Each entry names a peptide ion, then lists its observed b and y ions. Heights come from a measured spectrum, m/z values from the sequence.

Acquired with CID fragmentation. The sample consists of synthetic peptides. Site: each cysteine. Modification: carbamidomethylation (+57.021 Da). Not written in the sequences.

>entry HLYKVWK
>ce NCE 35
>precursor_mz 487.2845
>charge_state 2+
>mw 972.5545
|mz|abundance [%]|Ion|
|:---|:---|:---|
|147.113|3|y1|
|251.150|71|b2|
|271.658|1|b4^2|
|321.192|1|b5^2|
|333.192|17|y2|
|414.214|22|b3|
|414.232|22|b6^2|
|418.755|5|y6^2|
|432.261|7|y3|
|542.309|8|b4|
|560.355|8|y4|
|641.377|13|b5|
|723.419|100|y5|
|827.456|30|b6|
|836.503|32|y6|
//

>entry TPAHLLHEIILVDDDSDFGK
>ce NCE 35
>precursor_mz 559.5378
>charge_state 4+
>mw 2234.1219
|mz|abundance [%]|Ion|
|:---|:---|:---|
|199.108|1|b2|
|204.106|2|b4^2|
|204.134|2|y2|
|233.618|1|y4^2|
|260.648|1|b5^2|
|270.145|1|b3|
|277.134|1|y5^2|
|300.496|1|b8^3|
|317.190|1|b6^2|
|334.648|2|y6^2|
|338.191|1|b9^3|
|351.203|5|y3|
|375.885|1|b10^3|
|385.719|1|b7^2|
|392.161|9|y7^2|
|413.580|4|b11^3|
|446.603|24|b12^3|
|449.675|25|y8^2|
|450.240|25|b8^2|
|466.230|9|y4|
|499.209|6|y9^2|
|506.782|8|b9^2|
|553.262|13|y5|
|563.324|10|b10^2|
|590.640|7|b16^3|
|619.866|100|b11^2|
|633.372|1|b6|
|656.002|1|y17^3|
|668.289|12|y6|
|669.401|66|b12^2|
|679.681|1|y18^3|
|712.032|1|y19^3|
|726.914|20|b13^2|
|770.431|1|b7|
|783.316|11|y7|
|784.428|11|b14^2|
|801.886|1|y14^2|
|841.941|3|b15^2|
|885.457|1|b16^2|
|898.342|15|y8|
|899.473|7|b8|
|983.499|1|y17^2|
|997.411|1|y9|
|1012.557|1|b9|
|1110.495|1|y10|
|1125.641|1|b10|
|1238.726|1|b11|
|1337.794|1|b12|
//

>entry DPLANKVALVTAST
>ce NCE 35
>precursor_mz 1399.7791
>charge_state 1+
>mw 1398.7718
|mz|abundance [%]|Ion|
|:---|:---|:---|
|397.208|3|b4|
|478.251|1|y5|
|511.251|19|b5|
|591.335|2|y6|
|639.346|15|b6|
|662.372|4|y7|
|738.414|43|b7|
|761.440|4|y8|
|809.452|40|b8|
|889.535|12|y9|
|922.536|47|b9|
|1003.578|11|y10|
|1021.604|100|b10|
|1074.615|8|y11|
|1122.652|24|b11|
|1187.699|5|y12|
|1193.689|53|b12|
|1280.721|23|b13|
|1284.752|46|y13|
//

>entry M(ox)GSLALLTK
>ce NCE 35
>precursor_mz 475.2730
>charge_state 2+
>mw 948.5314
|mz|abundance [%]|Ion|
|:---|:---|:---|
|147.113|7|y1|
|205.064|75|b2|
|248.160|73|y2|
|273.186|2|y5^2|
|292.096|29|b3|
|361.245|66|y3|
|373.245|5|y7^2|
|401.755|9|y8^2|
|405.180|14|b4|
|476.217|1|b5|
|545.366|83|y5|
|589.301|20|b6|
|658.450|100|y6|
|702.385|32|b7|
|745.482|49|y7|
|802.503|34|y8|
|803.433|37|b8|
//

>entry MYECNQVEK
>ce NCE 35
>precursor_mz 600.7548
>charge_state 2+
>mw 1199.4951
|mz|abundance [%]|Ion|
|:---|:---|:---|
|252.145|1|y4^2|
|276.155|8|y2|
|295.111|26|b2|
|309.166|1|y5^2|
|375.224|10|y3|
|389.182|1|y6^2|
|424.154|12|b3|
|453.703|8|y7^2|
|503.282|4|y4|
|535.235|19|y8^2|
|584.184|6|b4|
|617.325|15|y5|
|698.227|2|b5|
|777.356|48|y6|
|826.286|5|b6|
|906.399|100|y7|
|925.354|8|b7|
|1054.397|10|b8|
|1069.462|18|y8|
//

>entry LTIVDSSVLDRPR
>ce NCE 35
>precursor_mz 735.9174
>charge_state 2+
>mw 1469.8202
|mz|abundance [%]|Ion|
|:---|:---|:---|
|215.139|4|b2|
|272.172|23|y2|
|328.223|4|b3|
|378.230|1|y6^2|
|421.746|2|y7^2|
|427.292|4|b4|
|428.273|85|y3|
|465.262|100|y8^2|
|522.775|4|y9^2|
|542.318|5|b5|
|543.300|8|y4|
|572.309|6|y10^2|
|600.335|6|b11^2|
|629.350|8|b6|
|648.862|1|b12^2|
|656.384|9|y5|
|679.375|6|y12^2|
|716.383|5|b7|
|755.452|4|y6|
|815.451|6|b8|
|842.484|6|y7|
|928.535|3|b9|
|929.516|16|y8|
|1043.562|18|b10|
|1044.543|11|y9|
|1143.612|3|y10|
|1199.663|14|b11|
|1256.696|1|y11|
|1296.716|3|b12|
|1357.743|1|y12|
//

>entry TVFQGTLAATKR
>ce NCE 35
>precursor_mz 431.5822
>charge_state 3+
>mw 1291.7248
|mz|abundance [%]|Ion|
|:---|:---|:---|
|175.119|1|y1|
|201.123|8|b2|
|238.153|1|y4^2|
|273.672|1|y5^2|
|303.214|1|y2|
|330.214|1|y6^2|
|348.192|1|b3|
|380.737|1|y7^2|
|404.262|1|y3|
|409.248|2|y8^2|
|473.277|3|y9^2|
|475.299|1|y4|
|476.250|1|b4|
|533.272|1|b5|
|546.336|1|y5|
|546.812|100|y10^2|
|559.814|1|b11^2|
|596.346|1|y11^2|
|634.320|1|b6|
|659.420|1|y6|
|747.404|1|b7|
|817.489|1|y8|
|818.441|1|b8|
|889.478|1|b9|
|945.548|1|y9|
//

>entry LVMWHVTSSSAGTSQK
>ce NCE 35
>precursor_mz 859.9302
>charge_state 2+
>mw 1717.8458
|mz|abundance [%]|Ion|
|:---|:---|:---|
|275.171|2|y2|
|344.200|6|b3|
|362.203|4|y3|
|383.190|2|y8^2|
|463.251|4|y4|
|477.230|1|y10^2|
|477.747|1|b8^2|
|520.273|10|y5|
|521.263|2|b9^2|
|530.280|5|b4|
|591.310|11|y6|
|595.294|27|y12^2|
|600.298|6|b11^2|
|667.338|30|b5|
|678.342|16|y7|
|679.332|11|b13^2|
|688.334|30|y13^2|
|753.854|46|y14^2|
|765.374|20|y8|
|766.407|60|b6|
|786.877|10|b15^2|
|803.388|15|y15^2|
|852.406|26|y9|
|867.455|5|b7|
|953.453|100|y10|
|954.487|26|b8|
|1041.519|5|b9|
|1052.522|68|y11|
|1128.551|4|b10|
|1189.581|60|y12|
|1199.588|7|b11|
|1256.609|7|b12|
|1357.657|6|b13|
|1375.660|10|y13|
|1444.689|2|b14|
|1506.701|4|y14|
|1572.748|5|b15|
//

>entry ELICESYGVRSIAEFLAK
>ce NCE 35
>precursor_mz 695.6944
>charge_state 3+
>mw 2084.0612
|mz|abundance [%]|Ion|
|:---|:---|:---|
|218.150|1|y2|
|239.655|1|y4^2|
|243.134|3|b2|
|304.176|1|y5^2|
|331.234|1|y3|
|356.218|2|b3|
|396.237|1|y7^2|
|478.302|1|y4|
|516.249|1|b4|
|517.803|14|y9^2|
|567.338|4|y10^2|
|595.848|14|y11^2|
|604.292|3|b10^2|
|607.345|2|y5|
|645.291|3|b5|
|647.808|2|b11^2|
|677.380|25|y12^2|
|678.382|32|y6|
|704.350|1|b12^2|
|720.896|38|y13^2|
|732.323|1|b6|
|785.417|49|y14^2|
|791.466|2|y7|
|804.390|1|b14^2|
|865.433|100|y15^2|
|877.925|3|b15^2|
|878.498|6|y8|
|895.387|1|b7|
|921.975|40|y16^2|
|934.467|4|b16^2|
|952.408|1|b8|
|978.517|2|y17^2|
|1034.599|4|y9|
|1051.476|1|b9|
|1133.668|1|y10|
|1190.689|1|y11|
|1207.578|1|b10|
|1294.610|1|b11|
|1353.753|1|y12|
//

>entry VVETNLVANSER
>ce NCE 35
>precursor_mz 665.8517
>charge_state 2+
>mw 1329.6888
|mz|abundance [%]|Ion|
|:---|:---|:---|
|199.144|5|b2|
|304.162|6|y2|
|328.187|6|b3|
|338.175|1|y6^2|
|391.194|20|y3|
|429.234|6|b4|
|451.738|1|y8^2|
|502.262|1|y9^2|
|505.237|42|y4|
|543.277|10|b5|
|566.783|13|y10^2|
|576.274|100|y5|
|616.318|5|y11^2|
|656.361|30|b6|
|675.342|82|y6|
|755.430|40|b7|
|788.426|28|y7|
|826.467|21|b8|
|902.469|19|y8|
|940.510|12|b9|
|1003.517|27|y9|
|1027.542|6|b10|
|1132.559|36|y10|
|1156.584|4|b11|
|1231.628|1|y11|
//

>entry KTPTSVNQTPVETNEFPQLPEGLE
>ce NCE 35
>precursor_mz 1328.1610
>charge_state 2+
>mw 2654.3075
|mz|abundance [%]|Ion|
|:---|:---|:---|
|428.250|1|b4|
|447.209|1|y4|
|515.282|1|b5|
|544.261|82|y5|
|614.351|4|b6|
|641.836|1|b12^2|
|657.345|20|y6|
|692.359|1|b13^2|
|728.394|4|b7|
|749.381|1|b14^2|
|785.404|2|y7|
|856.452|9|b8|
|882.457|100|y8|
|887.436|1|b16^2|
|935.963|1|b17^2|
|957.500|43|b9|
|999.992|1|b18^2|
|1029.525|30|y9|
|1054.553|1|b10|
|1105.060|1|b20^2|
|1153.621|20|b11|
|1158.568|3|y10|
|1169.582|10|b21^2|
|1198.092|2|b22^2|
|1272.611|6|y11|
|1282.664|18|b12|
|1373.658|8|y12|
|1383.711|10|b13|
|1497.754|8|b14|
|1502.701|6|y13|
|1601.769|1|y14|
|1626.797|27|b15|
|1698.822|39|y15|
|1773.865|100|b16|
|1799.870|8|y16|
|1870.918|3|b17|
|1927.928|1|y17|
|1998.977|11|b18|
//

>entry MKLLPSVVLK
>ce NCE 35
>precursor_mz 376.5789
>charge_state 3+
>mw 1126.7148
|mz|abundance [%]|Ion|
|:---|:---|:---|
|147.113|7|y1|
|180.136|4|y3^2|
|187.117|2|b3^2|
|229.670|92|y4^2|
|243.659|29|b4^2|
|260.143|27|b2|
|260.197|27|y2|
|273.186|1|y5^2|
|292.185|13|b5^2|
|321.713|89|y6^2|
|335.701|12|b6^2|
|359.265|100|y3|
|373.227|3|b3|
|385.236|11|b7^2|
|434.770|10|b8^2|
|434.797|10|y8^2|
|458.334|28|y4|
|486.311|51|b4|
|491.312|10|b9^2|
|498.844|39|y9^2|
|545.366|27|y5|
|583.364|1|b5|
|642.419|17|y6|
|670.396|9|b6|
|755.503|1|y7|
|769.464|4|b7|
|868.532|1|b8|
|868.587|1|y8|
//

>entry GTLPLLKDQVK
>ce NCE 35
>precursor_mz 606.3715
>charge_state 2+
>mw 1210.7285
|mz|abundance [%]|Ion|
|:---|:---|:---|
|246.181|1|y2|
|272.160|1|b3|
|309.184|1|y5^2|
|362.242|1|b7^2|
|365.727|1|y6^2|
|369.213|3|b4|
|374.240|3|y3|
|422.269|2|y7^2|
|470.795|100|y8^2|
|482.297|1|b5|
|483.785|1|b9^2|
|489.267|10|y4|
|527.337|20|y9^2|
|533.319|1|b10^2|
|595.381|2|b6|
|617.362|9|y5|
|723.476|1|b7|
|730.446|13|y6|
|838.503|7|b8|
|843.530|7|y7|
|940.583|39|y8|
|966.562|3|b9|
|1053.667|1|y9|
|1065.630|6|b10|
//